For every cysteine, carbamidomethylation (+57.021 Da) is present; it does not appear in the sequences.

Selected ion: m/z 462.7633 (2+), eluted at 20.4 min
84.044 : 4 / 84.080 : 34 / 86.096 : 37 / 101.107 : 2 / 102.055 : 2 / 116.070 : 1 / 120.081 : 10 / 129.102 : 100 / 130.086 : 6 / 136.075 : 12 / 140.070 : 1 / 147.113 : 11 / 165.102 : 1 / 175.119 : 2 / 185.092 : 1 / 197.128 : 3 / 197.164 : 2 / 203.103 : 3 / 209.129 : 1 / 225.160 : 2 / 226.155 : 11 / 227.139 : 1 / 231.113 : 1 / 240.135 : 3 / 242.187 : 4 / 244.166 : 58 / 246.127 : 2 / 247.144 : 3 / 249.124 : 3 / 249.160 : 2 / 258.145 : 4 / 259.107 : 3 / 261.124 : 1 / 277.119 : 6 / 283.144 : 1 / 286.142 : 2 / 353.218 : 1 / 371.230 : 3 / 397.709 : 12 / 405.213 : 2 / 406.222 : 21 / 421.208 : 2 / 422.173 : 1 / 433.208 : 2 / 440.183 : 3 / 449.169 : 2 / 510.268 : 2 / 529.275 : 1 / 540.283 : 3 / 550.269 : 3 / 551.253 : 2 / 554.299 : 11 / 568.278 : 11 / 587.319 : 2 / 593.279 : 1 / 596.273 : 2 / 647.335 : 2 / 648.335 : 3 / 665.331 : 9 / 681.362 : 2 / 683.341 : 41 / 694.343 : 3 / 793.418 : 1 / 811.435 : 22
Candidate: IKEFYPK
Chance of being right: 99%
Modifications: none
Chemical formula: C46H69N9O11
Error: +0.4 ppm
Explained intensity: 89%
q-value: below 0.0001
From protein: AB hydrolase-1 domain-containing protein (KIW84_042865, A0A9D5AN98)
Location: 330-336
Precursor neutral mass: 923.512 Da
Ions assigned:
84.044: E-H2O immonium
84.080: K-NH3 immonium
86.096: L/I immonium
101.107: K immonium
102.055: E immonium
120.081: F immonium
129.102: y1-H2O
130.086: y1-NH3
136.075: Y immonium
147.113: y1
225.160: b2-NH3
226.155: y2-H2O
227.139: y2-NH3
240.135: int KE-H2O
242.187: b2
244.166: y2
249.124: int EF-CO
258.145: int KE
259.107: int EF-H2O
261.124: int YP
277.119: int EF
353.218: b3-H2O
371.230: b3
397.709: y6-NH3^2
405.213: int KEF
406.222: y6^2
422.173: int EFY-H2O
440.183: int EFY
554.299: y4
568.278: int KEFY
665.331: y5-H2O
681.362: b5
683.341: y5
793.418: y6-H2O
811.435: y6

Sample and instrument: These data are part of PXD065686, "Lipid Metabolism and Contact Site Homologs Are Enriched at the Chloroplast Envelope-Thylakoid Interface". Organism(s): Lathyrus oleraceus. Experimental condition: material: chloroplast membrane fraction; extract: sucrose gradient membrane fraction, in-gel tryptic digest. The proteins underwent trypsin digestion. The data come from Orbitrap Eclipse.